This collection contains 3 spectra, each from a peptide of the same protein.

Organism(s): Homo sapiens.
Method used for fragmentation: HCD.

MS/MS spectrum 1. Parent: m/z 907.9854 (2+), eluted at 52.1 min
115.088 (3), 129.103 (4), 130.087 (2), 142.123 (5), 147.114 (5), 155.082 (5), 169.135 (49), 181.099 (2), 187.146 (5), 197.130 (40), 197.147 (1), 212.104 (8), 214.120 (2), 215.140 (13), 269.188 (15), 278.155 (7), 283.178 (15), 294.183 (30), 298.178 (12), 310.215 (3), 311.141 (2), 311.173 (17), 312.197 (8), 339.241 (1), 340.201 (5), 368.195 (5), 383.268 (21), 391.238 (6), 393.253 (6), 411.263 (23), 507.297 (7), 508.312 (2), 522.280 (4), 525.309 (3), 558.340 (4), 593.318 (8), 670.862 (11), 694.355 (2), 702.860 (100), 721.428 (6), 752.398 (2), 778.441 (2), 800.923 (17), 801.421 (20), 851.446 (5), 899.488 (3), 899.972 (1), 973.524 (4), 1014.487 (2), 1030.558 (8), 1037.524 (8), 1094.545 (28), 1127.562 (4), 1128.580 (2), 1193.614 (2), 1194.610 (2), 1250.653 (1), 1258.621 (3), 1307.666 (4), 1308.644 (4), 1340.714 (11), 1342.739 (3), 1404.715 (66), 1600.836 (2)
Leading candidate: ITPVPGGVGPM(ox)TVAMLMK 99%
Ion assignments: 129.103: y1-H2O, 130.087: y1-NH3, 147.114: y1, 155.082: internal PG, 187.146: a2, 197.130: b2-H2O, 212.104: internal PGG, 214.120: internal GGV, 215.140: b2, 278.155: y2, 294.183: b3-H2O, 298.178: internal TPV, 311.173: internal VPGG, 312.197: b3, 368.195: internal PGGVG, 383.268: a4, 391.238: y3, 393.253: b4-H2O, 411.263: b4, 507.297: internal PVPGGV, 508.312: b5, 522.280: y4, 593.318: y5, 670.862: y14-CH4SO 2+, 694.355: y14-NH3 2+, 702.860: y14 2+, 721.428: b8, 752.398: y15 2+, 800.923: y16 2+, 801.421: y16 2+ iso1, 851.446: y17 2+, 973.524: y9-CH4SO, 1037.524: y9, 1094.545: y10, 1193.614: y11, 1194.610: y11 iso1, 1307.666: y13, 1340.714: y14-CH4SO, 1404.715: y14, 1600.836: y16

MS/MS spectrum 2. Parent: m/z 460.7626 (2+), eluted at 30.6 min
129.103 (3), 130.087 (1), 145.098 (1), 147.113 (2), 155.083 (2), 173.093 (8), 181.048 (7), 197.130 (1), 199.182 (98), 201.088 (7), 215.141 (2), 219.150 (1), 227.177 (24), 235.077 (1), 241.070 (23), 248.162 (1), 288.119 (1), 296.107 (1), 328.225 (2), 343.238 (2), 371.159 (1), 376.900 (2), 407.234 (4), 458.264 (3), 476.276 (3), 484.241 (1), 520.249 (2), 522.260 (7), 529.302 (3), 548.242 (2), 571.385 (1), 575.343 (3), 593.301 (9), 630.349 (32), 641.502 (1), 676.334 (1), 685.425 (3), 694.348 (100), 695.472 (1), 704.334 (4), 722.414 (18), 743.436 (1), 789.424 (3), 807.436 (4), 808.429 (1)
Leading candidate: LITADM(ox)IK 99%
Ion assignments: 129.103: y1-H2O, 130.087: y1-NH3, 145.098: internal TA-CO, 147.113: y1, 155.083: internal TA-H2O, 173.093: internal TA, 197.130: internal IT-H2O, 199.182: a2, 215.141: internal IT, 227.177: b2, 288.119: internal TAD, 328.225: b3, 343.238: y3-CH4SO, 407.234: y3, 458.264: y4-CH4SO, 522.260: y4, 529.302: y5-CH4SO, 593.301: y5, 630.349: y6-CH4SO, 676.334: y6-H2O, 694.348: y6, 743.436: y7-CH4SO, 789.424: y7-H2O, 807.436: y7

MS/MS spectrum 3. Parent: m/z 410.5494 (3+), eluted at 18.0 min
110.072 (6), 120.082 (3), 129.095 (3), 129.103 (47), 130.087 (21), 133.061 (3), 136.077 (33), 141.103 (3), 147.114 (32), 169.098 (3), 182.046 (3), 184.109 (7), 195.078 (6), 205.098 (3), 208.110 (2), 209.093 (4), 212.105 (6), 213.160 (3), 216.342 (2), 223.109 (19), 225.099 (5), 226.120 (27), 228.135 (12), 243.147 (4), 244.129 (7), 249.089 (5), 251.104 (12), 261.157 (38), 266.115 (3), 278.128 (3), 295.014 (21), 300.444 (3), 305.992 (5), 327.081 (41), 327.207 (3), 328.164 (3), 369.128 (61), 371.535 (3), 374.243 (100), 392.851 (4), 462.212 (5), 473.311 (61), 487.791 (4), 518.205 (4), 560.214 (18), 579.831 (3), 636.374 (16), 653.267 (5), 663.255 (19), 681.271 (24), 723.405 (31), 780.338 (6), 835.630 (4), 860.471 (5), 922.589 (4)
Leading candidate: NPASHSYVLNK 99%
Ion assignments: 110.072: immonium H, 129.103: y1-H2O, 130.087: y1-NH3, 136.077: immonium Y, 141.103: internal PA-CO, 147.114: y1, 169.098: internal PA, 184.109: a2, 195.078: b2-NH3, 212.105: b2, 213.160: internal VL, 223.109: internal SY-CO, 225.099: internal SH, 228.135: internal LN, 243.147: y2-H2O, 244.129: y2-NH3, 251.104: internal SY, 261.157: y2, 266.115: b3-NH3, 327.207: internal VLN, 374.243: y3, 473.311: y4, 636.374: y5, 723.405: y6, 860.471: y7

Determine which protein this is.
Bifunctional methylenetetrahydrofolate dehydrogenase/cyclohydrolase, mitochondrial (MTHFD2, P13995).

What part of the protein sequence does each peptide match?
NPASHSYVLNK (78-88), LITADMIK (259-266), ITPVPGGVGPMTVAMLMK (305-322).

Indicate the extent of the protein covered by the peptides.
Out of 350 residues, 37; that is 11%.